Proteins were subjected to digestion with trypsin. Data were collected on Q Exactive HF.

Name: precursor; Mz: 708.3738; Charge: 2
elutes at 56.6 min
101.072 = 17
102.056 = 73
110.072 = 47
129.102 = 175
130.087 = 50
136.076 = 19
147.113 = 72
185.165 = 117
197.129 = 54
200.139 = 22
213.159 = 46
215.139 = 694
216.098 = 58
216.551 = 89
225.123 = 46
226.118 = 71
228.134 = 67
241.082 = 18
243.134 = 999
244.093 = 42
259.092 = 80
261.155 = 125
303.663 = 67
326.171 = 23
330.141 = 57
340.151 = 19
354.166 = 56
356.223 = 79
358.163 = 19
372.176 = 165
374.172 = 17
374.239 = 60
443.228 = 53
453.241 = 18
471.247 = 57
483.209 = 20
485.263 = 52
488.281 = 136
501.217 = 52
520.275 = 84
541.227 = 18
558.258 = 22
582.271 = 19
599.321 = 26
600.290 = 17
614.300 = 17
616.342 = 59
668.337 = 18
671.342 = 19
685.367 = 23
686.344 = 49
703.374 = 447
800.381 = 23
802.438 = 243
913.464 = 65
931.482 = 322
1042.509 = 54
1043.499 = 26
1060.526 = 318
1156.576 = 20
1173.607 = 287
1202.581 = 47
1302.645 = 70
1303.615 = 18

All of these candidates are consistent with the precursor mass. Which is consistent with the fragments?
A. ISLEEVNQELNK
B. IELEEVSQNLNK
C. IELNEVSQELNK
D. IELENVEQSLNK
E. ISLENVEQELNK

IELEEVSQNLNK (B).

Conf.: 99%
Annotated peaks:
147.113: y1
261.155: y2
374.239: y3
488.281: y4
616.342: y5
703.374: y6
802.438: y7
931.482: y8
1060.526: y9
1173.607: y10
1302.645: y11
243.134: b2
356.223: b3
485.263: b4
614.300: b5
1042.509: b9
129.102: y1-H2O
130.087: y1-NH3
599.321: y5-NH3
685.367: y6-H2O
686.344: y6-NH3
913.464: y8-H2O
1043.499: y9-NH3
1156.576: y10-NH3
225.123: b2-H2O
215.139: a2
200.139: internal-NL-CO
216.098: internal-SQ
228.134: internal-NL
241.082: internal-EE-H2O
259.092: internal-EE
330.141: internal-SQN
340.151: internal-EEV-H2O
354.166: internal-ELE-H2O
358.163: internal-EEV
372.176: internal-ELE
443.228: internal-SQNL
471.247: internal-LEEV
501.217: internal-ELEE
101.072: Imm-Q
102.056: Imm-E